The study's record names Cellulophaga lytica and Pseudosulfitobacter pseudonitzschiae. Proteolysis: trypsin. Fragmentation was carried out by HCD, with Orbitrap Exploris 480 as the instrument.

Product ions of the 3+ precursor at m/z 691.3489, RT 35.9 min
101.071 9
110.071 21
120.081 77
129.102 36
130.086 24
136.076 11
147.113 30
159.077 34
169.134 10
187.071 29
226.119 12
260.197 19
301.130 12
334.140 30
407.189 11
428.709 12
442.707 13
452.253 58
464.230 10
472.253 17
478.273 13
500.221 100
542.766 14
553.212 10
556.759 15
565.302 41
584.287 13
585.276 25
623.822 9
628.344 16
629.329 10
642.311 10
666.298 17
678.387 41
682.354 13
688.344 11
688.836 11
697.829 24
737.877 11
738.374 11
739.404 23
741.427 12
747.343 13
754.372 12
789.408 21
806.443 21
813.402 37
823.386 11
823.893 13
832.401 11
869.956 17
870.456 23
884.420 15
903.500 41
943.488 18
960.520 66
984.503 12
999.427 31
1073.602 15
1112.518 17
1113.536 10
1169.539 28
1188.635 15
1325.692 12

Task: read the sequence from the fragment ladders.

The precursor is at m/z 691.3489, its charge is 3+, and its neutral mass is 2071.025 Da.

Starting from water plus a proton (19.018), the y series reads from the C-terminus:
y1 147.113: +128.095 = K
y2 260.197: +113.084 = L/I
y4 478.273: +218.076 = a gap consistent with A + M(+15.99), or M + S
y5 565.302: +87.029 = S
y6 678.387: +113.085 = L/I
y7 806.443: +128.056 = Q
y8 903.500: +97.057 = P
y9 960.520: +57.020 = G
y10 1073.602: +113.082 = L/I
y11 1188.635: +115.033 = D
y12 1325.692: +137.057 = H
From the last y ion to the intact peptide (MH+): 746.34 = residues not identified by this step

b ladder (N-terminus first), start = proton (1.007):
b ion 187.071: +186.064 = a gap consistent with W, or A + D, or E + G
b ion 334.140: +147.069 = F
b ion 584.287: +250.147 = a gap consistent with H + L/I
b ion 747.343: +163.056 = Y
b ion 999.427: +252.084 = a gap consistent with D + H
b ion 1112.518: +113.091 = L/I
b ion 1169.539: +57.021 = G

So far the sequence reads (186.064 Da)F(250.147 Da)YHDLGPQLS(218.076 Da)LK, with masses in place of the unread parts. Mass does not tell L from I, so L stands for either.

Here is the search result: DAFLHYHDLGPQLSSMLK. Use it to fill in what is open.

DA weighs 186.064, for the gap of 186.064.
LH weighs 250.143, for the gap of 250.147.
SM weighs 218.073, for the gap of 218.076.
Peptide mass: 2071.020 Da (calculated).

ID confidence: almost certain, 99%
Explained peaks: imm. Q 101.07, imm. H 110.07, imm. F 120.08, y1-18 129.10, y1-17 130.09, imm. Y 136.08, y1 147.11, a2 159.08, b2 187.07, PQ internal 226.12, y2 260.20, HY internal 301.13, b3 334.14, b7(2+) 442.71, y8(2+) 452.25, y9-17(2+) 472.25, y4 478.27, b8(2+) 500.22, b9(2+) 556.76, y5 565.30, b5 584.29, b10(2+) 585.28, y16(3+) 629.33, y6 678.39, b12(2+) 697.83, b6 747.34, b13(2+) 754.37, y7 806.44, y14(2+) 813.40, b15-18(2+) 832.40, y15(2+) 869.96, y15(2+) isotope 870.46, y8 903.50, y16(2+) 943.49, y9 960.52, b8 999.43, y10 1073.60, b9 1112.52, b10 1169.54, y11 1188.64, y12 1325.69